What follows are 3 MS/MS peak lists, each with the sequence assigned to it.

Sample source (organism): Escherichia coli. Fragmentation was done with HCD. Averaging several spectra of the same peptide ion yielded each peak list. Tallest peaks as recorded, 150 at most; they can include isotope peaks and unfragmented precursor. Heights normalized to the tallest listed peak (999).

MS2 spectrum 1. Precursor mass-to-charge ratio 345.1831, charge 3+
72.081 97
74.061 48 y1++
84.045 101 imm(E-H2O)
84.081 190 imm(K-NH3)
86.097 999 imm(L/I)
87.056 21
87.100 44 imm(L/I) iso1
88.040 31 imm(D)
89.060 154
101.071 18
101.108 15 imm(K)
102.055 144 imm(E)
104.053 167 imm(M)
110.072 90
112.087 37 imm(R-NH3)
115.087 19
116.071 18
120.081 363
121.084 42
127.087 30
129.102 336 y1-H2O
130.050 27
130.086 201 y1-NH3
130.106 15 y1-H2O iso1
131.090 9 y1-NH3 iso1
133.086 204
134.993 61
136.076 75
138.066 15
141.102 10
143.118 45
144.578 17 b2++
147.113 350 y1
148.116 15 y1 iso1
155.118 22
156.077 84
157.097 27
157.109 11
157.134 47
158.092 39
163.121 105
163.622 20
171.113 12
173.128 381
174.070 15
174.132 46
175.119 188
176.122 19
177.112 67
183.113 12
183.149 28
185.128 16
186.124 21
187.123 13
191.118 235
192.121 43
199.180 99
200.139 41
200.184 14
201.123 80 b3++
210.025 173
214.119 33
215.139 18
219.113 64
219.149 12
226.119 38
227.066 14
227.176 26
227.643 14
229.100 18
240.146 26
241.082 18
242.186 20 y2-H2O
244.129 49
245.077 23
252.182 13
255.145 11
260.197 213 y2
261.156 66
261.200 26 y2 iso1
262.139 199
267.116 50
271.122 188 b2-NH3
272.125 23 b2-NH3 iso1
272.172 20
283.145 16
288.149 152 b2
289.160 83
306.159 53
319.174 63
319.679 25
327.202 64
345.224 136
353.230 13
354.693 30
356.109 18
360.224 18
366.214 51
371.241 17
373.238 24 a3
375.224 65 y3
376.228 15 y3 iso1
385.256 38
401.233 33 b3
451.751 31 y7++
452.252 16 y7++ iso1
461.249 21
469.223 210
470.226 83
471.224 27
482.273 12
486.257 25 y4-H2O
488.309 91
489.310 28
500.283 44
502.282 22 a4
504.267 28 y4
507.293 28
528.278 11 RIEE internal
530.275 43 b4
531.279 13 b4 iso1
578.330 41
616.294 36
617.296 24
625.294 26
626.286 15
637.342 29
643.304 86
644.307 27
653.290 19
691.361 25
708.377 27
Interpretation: MRIEEDLK (0.99)

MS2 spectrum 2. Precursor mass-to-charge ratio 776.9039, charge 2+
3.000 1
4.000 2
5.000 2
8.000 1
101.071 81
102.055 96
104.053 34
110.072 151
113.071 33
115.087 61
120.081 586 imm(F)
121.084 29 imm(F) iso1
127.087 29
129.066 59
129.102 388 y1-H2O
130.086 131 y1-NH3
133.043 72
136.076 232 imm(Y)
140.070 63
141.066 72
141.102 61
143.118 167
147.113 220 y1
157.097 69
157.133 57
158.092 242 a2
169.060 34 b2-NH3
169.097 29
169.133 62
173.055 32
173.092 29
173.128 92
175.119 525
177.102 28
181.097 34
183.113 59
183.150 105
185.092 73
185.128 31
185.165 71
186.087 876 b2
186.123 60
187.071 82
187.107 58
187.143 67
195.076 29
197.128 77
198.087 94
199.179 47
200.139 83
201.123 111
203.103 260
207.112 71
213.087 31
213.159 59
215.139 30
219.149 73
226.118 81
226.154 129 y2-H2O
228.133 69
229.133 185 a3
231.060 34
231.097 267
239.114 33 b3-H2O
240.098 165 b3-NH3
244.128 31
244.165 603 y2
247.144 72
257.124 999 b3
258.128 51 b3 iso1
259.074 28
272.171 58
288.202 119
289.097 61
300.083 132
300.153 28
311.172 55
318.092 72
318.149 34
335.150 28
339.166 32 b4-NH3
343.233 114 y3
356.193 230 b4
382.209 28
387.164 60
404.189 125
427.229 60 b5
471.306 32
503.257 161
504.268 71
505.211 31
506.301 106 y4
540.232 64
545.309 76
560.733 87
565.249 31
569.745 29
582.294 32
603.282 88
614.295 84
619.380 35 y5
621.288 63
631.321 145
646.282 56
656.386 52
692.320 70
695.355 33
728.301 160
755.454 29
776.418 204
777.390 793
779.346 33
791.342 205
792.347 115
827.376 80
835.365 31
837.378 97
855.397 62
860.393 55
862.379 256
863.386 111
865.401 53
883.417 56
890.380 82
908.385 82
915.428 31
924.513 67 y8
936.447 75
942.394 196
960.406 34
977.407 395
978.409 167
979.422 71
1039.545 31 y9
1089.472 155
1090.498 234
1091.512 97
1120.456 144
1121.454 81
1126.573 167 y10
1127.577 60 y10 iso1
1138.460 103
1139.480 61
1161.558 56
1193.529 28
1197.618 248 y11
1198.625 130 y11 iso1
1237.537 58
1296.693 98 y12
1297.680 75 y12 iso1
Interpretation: NAAVASDGTFIYVPK (0.99)

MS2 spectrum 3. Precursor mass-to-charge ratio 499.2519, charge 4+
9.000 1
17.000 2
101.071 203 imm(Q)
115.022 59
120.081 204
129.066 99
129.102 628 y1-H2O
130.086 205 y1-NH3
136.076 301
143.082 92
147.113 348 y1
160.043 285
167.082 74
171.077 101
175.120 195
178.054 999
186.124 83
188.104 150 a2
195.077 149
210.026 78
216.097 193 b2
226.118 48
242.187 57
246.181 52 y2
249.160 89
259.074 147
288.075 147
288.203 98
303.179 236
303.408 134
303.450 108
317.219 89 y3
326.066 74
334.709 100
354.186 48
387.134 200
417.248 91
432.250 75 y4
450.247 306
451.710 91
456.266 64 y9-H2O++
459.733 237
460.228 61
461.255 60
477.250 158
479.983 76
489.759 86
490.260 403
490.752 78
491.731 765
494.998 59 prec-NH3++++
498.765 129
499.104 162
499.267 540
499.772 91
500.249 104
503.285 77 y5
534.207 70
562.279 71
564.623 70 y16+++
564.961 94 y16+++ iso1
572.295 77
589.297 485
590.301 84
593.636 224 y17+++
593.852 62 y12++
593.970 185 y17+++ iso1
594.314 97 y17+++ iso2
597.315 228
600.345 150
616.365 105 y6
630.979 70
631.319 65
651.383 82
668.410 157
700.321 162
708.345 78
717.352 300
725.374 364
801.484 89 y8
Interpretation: NTSDKDM[Oxidation]SGLQGKIADAVK (0.99)